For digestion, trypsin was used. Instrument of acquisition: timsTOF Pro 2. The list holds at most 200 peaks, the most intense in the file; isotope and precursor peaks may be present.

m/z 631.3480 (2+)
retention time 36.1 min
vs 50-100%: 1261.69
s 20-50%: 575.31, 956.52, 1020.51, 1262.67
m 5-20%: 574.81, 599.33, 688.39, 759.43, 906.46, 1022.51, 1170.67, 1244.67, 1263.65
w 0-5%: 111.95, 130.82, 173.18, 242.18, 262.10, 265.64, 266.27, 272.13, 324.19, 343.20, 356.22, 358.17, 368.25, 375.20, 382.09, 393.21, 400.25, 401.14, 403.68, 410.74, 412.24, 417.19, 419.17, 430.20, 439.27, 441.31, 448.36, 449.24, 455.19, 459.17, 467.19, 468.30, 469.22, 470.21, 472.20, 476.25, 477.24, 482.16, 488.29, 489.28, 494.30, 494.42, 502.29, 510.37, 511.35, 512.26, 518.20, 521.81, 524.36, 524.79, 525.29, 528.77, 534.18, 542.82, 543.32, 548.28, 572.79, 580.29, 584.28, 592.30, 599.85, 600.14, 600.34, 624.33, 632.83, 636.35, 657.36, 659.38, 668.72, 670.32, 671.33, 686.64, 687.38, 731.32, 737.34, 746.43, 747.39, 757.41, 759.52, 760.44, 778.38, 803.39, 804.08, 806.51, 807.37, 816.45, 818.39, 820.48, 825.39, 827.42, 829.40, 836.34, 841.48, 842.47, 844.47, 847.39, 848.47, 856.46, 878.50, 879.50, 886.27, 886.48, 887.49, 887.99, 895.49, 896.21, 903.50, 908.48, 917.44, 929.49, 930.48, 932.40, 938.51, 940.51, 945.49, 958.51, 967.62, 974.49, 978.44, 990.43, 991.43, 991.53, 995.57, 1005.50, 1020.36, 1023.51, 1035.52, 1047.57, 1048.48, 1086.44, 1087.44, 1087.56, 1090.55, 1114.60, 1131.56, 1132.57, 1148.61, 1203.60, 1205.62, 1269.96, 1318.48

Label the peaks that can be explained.
242.18 b2; 356.22 b3; 358.17 y3-17; 375.20 y3; 488.29 y4; 574.81 y10^2+; 575.31 y5; 687.38 b6; 688.39 y6; 757.41 b7-17; 759.43 y7; 760.44 y7 M+1; 842.47 y8-64; 906.46 y8; 940.51 b9-18; 1020.51 y9; 1087.56 b10; 1131.56 y10-17; 1148.61 y10; 1261.69 p

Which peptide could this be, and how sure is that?
LKNM(+15.99)ALSIAER
P(correct): 99%
Competing matches: none

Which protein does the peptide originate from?
Nuclear pore complex protein Nup93 (NUP93, Q8N1F7), residues 663 to 673.

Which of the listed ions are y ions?
y3, y4, y5, y6, y7, y8, y9 and y10.